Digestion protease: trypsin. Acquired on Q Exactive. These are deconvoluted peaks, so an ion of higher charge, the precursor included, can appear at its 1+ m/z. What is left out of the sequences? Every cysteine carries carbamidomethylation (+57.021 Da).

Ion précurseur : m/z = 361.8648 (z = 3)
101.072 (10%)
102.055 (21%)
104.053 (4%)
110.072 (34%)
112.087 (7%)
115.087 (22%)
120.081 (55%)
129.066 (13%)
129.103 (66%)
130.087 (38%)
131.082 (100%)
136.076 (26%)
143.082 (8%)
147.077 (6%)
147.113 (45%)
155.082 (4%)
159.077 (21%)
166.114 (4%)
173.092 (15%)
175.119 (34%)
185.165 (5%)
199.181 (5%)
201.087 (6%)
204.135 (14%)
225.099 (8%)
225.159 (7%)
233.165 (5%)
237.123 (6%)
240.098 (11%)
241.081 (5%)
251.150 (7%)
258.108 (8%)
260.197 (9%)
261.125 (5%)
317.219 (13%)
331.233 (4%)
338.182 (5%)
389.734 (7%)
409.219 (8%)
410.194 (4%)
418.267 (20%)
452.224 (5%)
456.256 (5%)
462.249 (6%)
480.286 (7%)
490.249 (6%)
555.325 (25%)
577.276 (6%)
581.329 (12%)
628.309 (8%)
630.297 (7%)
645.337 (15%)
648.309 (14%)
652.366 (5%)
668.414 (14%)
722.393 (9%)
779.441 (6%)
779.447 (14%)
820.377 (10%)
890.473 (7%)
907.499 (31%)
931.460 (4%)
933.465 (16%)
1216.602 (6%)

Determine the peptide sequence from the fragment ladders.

Given a precursor m/z of 361.8648 and a charge of 3+, the neutral mass equals 1082.573 Da.

y series, read from the C-terminus, beginning at water plus a proton (19.018):
y1 147.113: +128.095 = K
y2 260.197: +113.084 = L/I
y3 331.233: +71.036 = A
y4 418.267: +87.034 = S
y5 555.325: +137.058 = H
y6 668.414: +113.089 = L/I
Taking the last y ion from MH+ leaves 415.17 = a gap that this step does not resolve

Partial sequence: <415.17>LHSALK. L = Leu or Ile.

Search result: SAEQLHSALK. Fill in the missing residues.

SAEQ weighs 415.170, for the gap of 415.17.
Its calculated mass is 1082.572 Da, and the precursor gives 1082.573.

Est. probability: 99%
Fragment ions: y1 +K 147.113; y2 +L 260.197; y3 +A 331.233; y4 +S 418.267; y5 +H 555.325; y6 +L 668.414; b2 +SA 159.077; y1-H2O 129.103; y1-NH3 130.087; y7-NH3 779.441; y7-H2O^2+ 389.734; y8-H2O 907.499; b6-H2O 648.309; a2 131.082; int(LHS) 338.182; int(LHSA) 409.219; Q immonium 101.072; E immonium 102.055; H immonium 110.072